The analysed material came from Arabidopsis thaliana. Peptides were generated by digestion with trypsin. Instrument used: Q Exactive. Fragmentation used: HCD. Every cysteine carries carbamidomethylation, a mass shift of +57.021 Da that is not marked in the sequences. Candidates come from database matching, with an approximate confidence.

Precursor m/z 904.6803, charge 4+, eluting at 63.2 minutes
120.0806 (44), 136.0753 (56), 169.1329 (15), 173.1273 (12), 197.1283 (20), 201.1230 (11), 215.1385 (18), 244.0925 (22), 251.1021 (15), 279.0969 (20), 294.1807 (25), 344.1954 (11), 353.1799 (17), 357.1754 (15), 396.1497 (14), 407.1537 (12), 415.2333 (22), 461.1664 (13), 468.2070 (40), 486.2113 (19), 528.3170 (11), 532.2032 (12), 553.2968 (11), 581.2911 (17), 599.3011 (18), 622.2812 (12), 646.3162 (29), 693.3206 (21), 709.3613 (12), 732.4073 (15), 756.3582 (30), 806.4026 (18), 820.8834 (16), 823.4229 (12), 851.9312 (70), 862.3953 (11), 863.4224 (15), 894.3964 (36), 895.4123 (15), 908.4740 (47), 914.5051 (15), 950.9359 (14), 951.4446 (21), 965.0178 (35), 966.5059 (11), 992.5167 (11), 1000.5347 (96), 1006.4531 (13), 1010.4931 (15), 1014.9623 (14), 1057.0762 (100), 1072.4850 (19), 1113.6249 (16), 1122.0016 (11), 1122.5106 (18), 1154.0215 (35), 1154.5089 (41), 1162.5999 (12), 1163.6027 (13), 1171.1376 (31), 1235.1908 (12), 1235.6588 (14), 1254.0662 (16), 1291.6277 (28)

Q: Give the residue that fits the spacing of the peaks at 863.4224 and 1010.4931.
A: Observed 147.0707, residue mass 147.0684, matched to phenylalanine (F).

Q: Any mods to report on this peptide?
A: The answer is yes: oxidation on M17.

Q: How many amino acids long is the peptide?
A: It has 31 residues.

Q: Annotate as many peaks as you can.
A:
  294.1807 y2 +FK
  992.5167 y8
  1291.6277 y11 +PSD
  646.3162 y11++
  756.3582 y13++ +GY
  820.8834 y14++ +E
  894.3964 y15++ +M(ox)
  950.9359 y16++ +L
  1014.9623 y17++ +Q
  1072.4850 y18++ +D
  1154.0215 y19++ +Y
  1254.0662 y21++ +TV
  279.0969 b2 +YD
  622.2812 b5 +PVF
  693.3206 b6 +A
  806.4026 b7 +L
  863.4224 b8 +G
  1010.4931 b9 +F
  732.4073 y6-NH3
  862.3953 y15-CH4SO++
  1006.4531 y17-NH3++
  251.1021 a2
  344.1954 internal PVF
  357.1754 internal DQL
  407.1537 internal YDQ
  415.2333 internal PVFA
  528.3170 internal PVFAL
  120.0806 F immonium
  136.0753 Y immonium
  951.4446 y16++ M+1

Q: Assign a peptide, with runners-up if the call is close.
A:
* YDPVFALGFVTVYDQLM(ox)EGYPSDQDRDAIFK 99%